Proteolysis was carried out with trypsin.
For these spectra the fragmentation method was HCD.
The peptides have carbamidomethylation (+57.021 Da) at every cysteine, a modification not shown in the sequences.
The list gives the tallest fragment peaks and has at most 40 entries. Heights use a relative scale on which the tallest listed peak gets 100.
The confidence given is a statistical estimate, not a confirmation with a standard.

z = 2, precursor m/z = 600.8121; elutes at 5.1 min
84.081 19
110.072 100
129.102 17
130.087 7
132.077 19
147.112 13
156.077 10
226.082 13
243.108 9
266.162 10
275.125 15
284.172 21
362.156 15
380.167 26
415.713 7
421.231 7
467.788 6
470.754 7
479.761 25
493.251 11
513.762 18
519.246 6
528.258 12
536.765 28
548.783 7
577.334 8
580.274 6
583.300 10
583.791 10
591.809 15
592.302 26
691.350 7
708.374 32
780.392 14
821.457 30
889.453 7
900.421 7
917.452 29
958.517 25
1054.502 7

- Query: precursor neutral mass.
  M = (m/z − 1.00728) × 2 = 1199.610 Da.

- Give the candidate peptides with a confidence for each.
  NQHIMRHHK - confident, 99%

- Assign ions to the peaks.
  * 147.112 = y1+
* 284.172 = y2+
* 421.231 = y3+
* 577.334 = y4+
* 708.374 = y5+
* 821.457 = y6+
* 958.517 = y7+
* 479.761 = y7++
* 243.108 = b2+
* 380.167 = b3+
* 493.251 = b4+
* 780.392 = b6+
* 917.452 = b7+
* 1054.502 = b8+
* 129.102 = y1-H2O+
* 130.087 = y1-NH3+
* 266.162 = y2-H2O+
* 691.350 = y5-NH3+
* 226.082 = b2-NH3+
* 362.156 = b3-H2O+
* 900.421 = b7-NH3+
* 519.246 = b8-NH3++
* 889.453 = a7+
* 591.809 = p-H2O++
* 592.302 = p-NH3++
* 275.125 = internal HH
* 84.081 = imm K-NH3
* 110.072 = imm H

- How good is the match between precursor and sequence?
  We calculate m/z 600.8120, so the error is +0.2 ppm.

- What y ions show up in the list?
  y1, y2, y3, y4, y5, y6 and y7.

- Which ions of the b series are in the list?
  b2, b3, b4, b6, b7 and b8.